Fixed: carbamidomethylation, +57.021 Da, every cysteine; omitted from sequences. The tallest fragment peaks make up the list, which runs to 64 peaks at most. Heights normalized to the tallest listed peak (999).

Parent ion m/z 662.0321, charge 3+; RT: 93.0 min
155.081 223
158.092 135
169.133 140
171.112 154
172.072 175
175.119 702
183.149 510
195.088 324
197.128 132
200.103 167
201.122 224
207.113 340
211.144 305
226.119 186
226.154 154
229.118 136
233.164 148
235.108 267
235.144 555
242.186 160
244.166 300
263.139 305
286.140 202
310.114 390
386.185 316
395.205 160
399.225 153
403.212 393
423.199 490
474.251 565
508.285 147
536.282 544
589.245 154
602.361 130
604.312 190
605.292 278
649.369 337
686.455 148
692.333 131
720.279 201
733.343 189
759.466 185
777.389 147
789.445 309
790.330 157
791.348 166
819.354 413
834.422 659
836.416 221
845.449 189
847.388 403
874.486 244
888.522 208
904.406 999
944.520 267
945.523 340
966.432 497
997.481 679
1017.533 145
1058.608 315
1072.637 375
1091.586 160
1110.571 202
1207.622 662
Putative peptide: HGDIILKPLYGNGGAGVFR (confidence 0.99)
Molecular formula: C91H142N26O24
Calculated monoisotopic mass: 1983.0690 Da
Precursor mass error: +2.7 ppm
Intensity explained: 32%
Bonds covered: 10 of 18
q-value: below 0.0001
Protein: Glutathione synthetase (gshB, Q5LWE1)
Neutral mass: 1983.074 Da
Interpreted peaks: {"158.092": "y1-NH3", "175.119": "y1", "195.088": "b2", "286.140": "GDI internal", "310.114": "b3", "395.205": "a4", "399.225": "GDII internal", "423.199": "b4", "508.285": "a5", "536.282": "b5", "604.312": "y12^2", "649.369": "b6", "834.422": "y9", "997.481": "y10", "1110.571": "y11", "1207.622": "y12"}

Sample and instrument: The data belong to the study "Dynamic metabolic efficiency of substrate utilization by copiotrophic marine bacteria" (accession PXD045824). Species listed for the study: Alteromonas macleodii and Ruegeria pomeroyi DSS-3. Conditions of this sample: strain: DSS-3; material: cells; medium: glucose + acetate. Digestion enzyme: trypsin. Data were collected on Orbitrap Fusion.